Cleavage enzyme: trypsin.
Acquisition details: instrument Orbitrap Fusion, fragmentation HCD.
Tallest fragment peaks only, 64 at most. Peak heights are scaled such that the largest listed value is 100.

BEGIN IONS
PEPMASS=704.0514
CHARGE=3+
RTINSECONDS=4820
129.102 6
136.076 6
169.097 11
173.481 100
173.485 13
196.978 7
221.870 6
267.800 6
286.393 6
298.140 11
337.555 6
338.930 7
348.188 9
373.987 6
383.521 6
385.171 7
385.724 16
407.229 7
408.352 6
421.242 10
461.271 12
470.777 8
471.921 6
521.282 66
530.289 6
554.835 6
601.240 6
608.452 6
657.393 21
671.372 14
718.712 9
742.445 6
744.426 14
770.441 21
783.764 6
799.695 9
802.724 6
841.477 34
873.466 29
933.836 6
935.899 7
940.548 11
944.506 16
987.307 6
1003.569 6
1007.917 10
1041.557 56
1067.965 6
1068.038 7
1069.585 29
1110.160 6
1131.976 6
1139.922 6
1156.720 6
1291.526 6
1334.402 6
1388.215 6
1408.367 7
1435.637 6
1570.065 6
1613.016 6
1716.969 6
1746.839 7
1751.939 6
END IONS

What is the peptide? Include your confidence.
KSDVQLVAVEPAESPVLSGGK
Match probability: 99%

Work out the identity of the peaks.
- y4+, 348.188
- y5+, 461.271
- y7+, 657.393
- y8+, 744.426
- y9+, 873.466
- y10+, 944.506
- y11+, 1041.557
- y11++, 521.282
- b6+, 671.372
- b7+, 770.441
- b7++, 385.724
- b8+, 841.477
- b8++, 421.242
- b9+, 940.548
- b9++, 470.777
- b10+, 1069.585
- y1-H2O+, 129.102
- a7+, 742.445
- internal PA, 169.097
- internal EPA, 298.140
- internal PAES, 385.171

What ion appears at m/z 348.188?
The peak at m/z 348.188 is the ion y4+, which here means the last 4 residues (SGGK), charge 1+.

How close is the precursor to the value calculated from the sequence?
Referenced to the computed m/z of 704.0512, the error is +0.3 ppm.